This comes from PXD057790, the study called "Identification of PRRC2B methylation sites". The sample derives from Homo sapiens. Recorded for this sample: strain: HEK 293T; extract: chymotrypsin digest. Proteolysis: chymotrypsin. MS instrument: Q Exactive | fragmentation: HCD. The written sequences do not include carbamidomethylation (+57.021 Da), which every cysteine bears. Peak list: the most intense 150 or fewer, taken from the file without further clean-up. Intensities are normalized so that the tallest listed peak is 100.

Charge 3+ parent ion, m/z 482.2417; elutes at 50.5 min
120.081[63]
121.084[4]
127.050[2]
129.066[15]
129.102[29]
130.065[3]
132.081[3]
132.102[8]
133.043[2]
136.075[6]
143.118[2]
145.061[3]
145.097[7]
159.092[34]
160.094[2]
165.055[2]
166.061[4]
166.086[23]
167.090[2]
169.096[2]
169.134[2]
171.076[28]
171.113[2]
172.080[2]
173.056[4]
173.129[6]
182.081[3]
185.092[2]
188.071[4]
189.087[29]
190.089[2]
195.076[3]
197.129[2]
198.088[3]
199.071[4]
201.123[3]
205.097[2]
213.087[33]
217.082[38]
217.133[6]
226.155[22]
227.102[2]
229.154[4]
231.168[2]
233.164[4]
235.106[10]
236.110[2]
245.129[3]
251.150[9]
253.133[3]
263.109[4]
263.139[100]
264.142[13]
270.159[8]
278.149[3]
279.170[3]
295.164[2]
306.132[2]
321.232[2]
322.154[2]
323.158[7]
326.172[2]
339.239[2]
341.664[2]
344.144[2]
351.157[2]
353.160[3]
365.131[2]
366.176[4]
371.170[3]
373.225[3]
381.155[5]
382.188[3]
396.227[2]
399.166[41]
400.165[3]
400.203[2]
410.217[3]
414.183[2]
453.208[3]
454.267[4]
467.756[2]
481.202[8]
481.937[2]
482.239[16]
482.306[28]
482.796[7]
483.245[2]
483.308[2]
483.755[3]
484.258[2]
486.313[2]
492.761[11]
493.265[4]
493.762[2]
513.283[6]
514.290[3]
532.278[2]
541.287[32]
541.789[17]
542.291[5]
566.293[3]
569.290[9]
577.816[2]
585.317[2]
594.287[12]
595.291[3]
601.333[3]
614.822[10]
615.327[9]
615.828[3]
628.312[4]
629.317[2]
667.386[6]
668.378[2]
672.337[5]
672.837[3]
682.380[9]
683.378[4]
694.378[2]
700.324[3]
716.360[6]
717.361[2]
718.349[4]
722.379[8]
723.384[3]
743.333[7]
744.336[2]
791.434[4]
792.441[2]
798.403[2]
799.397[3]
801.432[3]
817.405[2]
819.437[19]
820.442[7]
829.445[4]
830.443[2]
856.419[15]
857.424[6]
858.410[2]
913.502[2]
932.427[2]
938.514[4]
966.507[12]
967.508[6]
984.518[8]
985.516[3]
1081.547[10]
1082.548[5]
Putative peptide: TDFPKLDDIHPF (near certain)
Formula: C68H97N15O20 | Mass error: -0.1 ppm | Share of listed intensity explained: 51% | Species: Homo sapiens | Measured neutral mass: 1443.703 Da
Peak identities: 120.081 is Imm-F | 121.084 is Imm-F isotope | 166.086 is y1 | 167.090 is y1 isotope | 189.087 is a2 | 190.089 is a2 isotope | 199.071 is b2-H2O | 217.082 is b2 | 226.155 is internal PK | 245.129 is y2-H2O | 251.150 is internal IH | 263.139 is y2 | 264.142 is y2 isotope | 339.239 is internal PKL | 344.144 is internal LDD | 366.176 is internal DIH | 373.225 is internal FPK | 382.188 is y3-H2O | 400.203 is y3 | 410.217 is y10+++ | 454.267 is internal PKLD | 481.202 is internal DDIH | 482.239 is p+++ | 492.761 is y8++ | 493.265 is y8++ isotope | 493.762 is y8++ 2nd isotope | 513.283 is y4 | 514.290 is y4 isotope | 532.278 is y9-H2O++ | 541.287 is y9++ | 541.789 is y9++ isotope | 542.291 is y9++ 2nd isotope | 569.290 is internal PKLDD | 614.822 is y10++ | 615.327 is y10++ isotope | 615.828 is y10++ 2nd isotope | 628.312 is y5 | 629.317 is y5 isotope | 672.337 is y11++ | 672.837 is y11++ isotope | 682.380 is internal PKLDDI | 683.378 is internal PKLDDI isotope | 743.333 is y6 | 744.336 is y6 isotope | 799.397 is b7-H2O | 817.405 is b7 | 856.419 is y7 | 857.424 is y7 isotope | 932.427 is b8 | 966.507 is y8-H2O | 967.508 is y8-H2O isotope | 984.518 is y8 | 985.516 is y8 isotope